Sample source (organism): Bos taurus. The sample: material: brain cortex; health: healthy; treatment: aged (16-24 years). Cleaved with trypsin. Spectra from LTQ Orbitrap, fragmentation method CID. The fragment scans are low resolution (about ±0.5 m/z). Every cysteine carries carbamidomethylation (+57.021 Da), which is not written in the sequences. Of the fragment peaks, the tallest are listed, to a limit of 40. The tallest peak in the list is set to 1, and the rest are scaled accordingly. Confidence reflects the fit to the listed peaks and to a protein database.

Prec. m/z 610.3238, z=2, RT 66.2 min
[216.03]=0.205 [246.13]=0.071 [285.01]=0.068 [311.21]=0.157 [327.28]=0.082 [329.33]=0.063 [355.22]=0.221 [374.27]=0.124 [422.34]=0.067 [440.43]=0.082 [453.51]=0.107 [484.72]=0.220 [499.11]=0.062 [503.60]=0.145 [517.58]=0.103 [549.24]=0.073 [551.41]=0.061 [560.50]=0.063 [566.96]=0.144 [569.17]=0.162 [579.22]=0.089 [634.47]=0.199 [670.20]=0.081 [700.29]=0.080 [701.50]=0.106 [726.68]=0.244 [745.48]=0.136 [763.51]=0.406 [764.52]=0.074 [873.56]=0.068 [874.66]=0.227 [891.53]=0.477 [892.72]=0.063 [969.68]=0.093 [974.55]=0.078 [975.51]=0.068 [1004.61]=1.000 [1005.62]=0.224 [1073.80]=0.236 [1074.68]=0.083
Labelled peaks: y2 = 246.13; y4 = 374.27; y6 = 634.47; y7 = 763.51; y8 = 891.53; y9 = 1004.61; y10^2+ = 566.96; b2 = 216.03; b3 = 329.33; b9 = 974.55; b10 = 1073.80; y7-H2O = 745.48; y8-H2O = 873.56; b3-H2O = 311.21; b4-NH3 = 440.43; b6-NH3 = 700.29; y7 isotope = 764.52; y8 isotope = 892.72; y9 isotope = 1005.62; b10 isotope = 1074.68
Peptide: SKLQEMEGAVK (0.99)
Mods: none; Error: +4.3 ppm; Explained intensity: 63%; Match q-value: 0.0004; Species: Bos taurus; Order taken from the database: M6-E7, G8-A9